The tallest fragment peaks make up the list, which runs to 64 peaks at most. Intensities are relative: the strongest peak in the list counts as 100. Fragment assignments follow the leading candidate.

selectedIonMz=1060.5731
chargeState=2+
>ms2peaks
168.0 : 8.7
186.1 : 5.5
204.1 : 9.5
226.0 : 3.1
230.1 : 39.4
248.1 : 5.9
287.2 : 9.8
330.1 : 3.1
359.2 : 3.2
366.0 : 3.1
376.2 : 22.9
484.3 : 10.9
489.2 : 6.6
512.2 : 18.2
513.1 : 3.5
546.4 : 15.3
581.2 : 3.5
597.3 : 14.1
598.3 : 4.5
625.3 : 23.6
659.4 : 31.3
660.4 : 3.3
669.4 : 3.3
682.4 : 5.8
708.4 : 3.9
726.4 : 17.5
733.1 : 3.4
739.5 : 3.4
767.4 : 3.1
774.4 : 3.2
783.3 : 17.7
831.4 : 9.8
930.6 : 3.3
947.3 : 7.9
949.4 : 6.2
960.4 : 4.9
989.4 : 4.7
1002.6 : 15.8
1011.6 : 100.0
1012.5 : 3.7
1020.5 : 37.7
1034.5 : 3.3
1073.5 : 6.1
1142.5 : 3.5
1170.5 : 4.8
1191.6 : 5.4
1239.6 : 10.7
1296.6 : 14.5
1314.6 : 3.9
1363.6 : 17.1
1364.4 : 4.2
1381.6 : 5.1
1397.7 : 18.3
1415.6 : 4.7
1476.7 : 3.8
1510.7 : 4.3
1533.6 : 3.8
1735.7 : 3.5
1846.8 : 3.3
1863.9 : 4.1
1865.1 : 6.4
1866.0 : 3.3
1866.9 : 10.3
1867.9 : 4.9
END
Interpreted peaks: b1 at 287.2 | y1-NH3 at 359.2 | y1 at 376.2 | a3 at 484.3 | y2 at 489.2 | b3 at 512.2 | b3 13C at 513.1 | y3 at 546.4 | a4 at 597.3 | b4 at 625.3 | y4 at 659.4 | y4 13C at 660.4 | y10²⁺ at 669.4 | b5-H2O at 708.4 | b5 at 726.4 | y5 at 774.4 | b6 at 783.3 | y6 at 831.4 | b8-H3PO4 at 949.4 | y7 at 960.4 | prec-H3PO4²⁺ at 1011.6 | y8 at 1073.5 | b9-H2O at 1142.5 | b10-H3PO4 at 1191.6 | y10-H3PO4 at 1239.6 | y11-H3PO4 at 1296.6 | b12-H3PO4 at 1363.6 | b12-H3PO4 13C at 1364.4 | y12-H3PO4 at 1397.7 | b13-H3PO4 at 1476.7 | y13-H3PO4 at 1510.7 | b14-H3PO4 at 1533.6
Likeliest peptide: (tmt)-GPQITGPS(ph)LEGDLGLK(tmt)
Confidence: secure, 99%
Mods: a TMT 6/10/11-plex tag on the N-terminus, phosphorylation on S8 and a TMT 6/10/11-plex tag on K16
Formula: C85[13C]8H157N20[15N]2O31P
Theoretical neutral mass: 2119.1332 Da
Error: -0.7 ppm
Intensity explained: 64%
Cleavages seen: 13 of 15
Protein: Neuroblast differentiation-associated protein AHNAK (AHNAK, Q09666)
Position in protein: 372-387
Observed mass: 2119.132 Da
Residues whose order the peaks leave open: P2-Q3, P7-S8

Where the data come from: Organism(s): Homo sapiens. The sample: material: liver biopsy; clinical group: chronic hepatitis C virus infection; treatment: before and after direct-acting antiviral therapy mixed in TMT plex. Measured on Orbitrap Fusion. The fragment scans are low resolution (about ±0.5 m/z).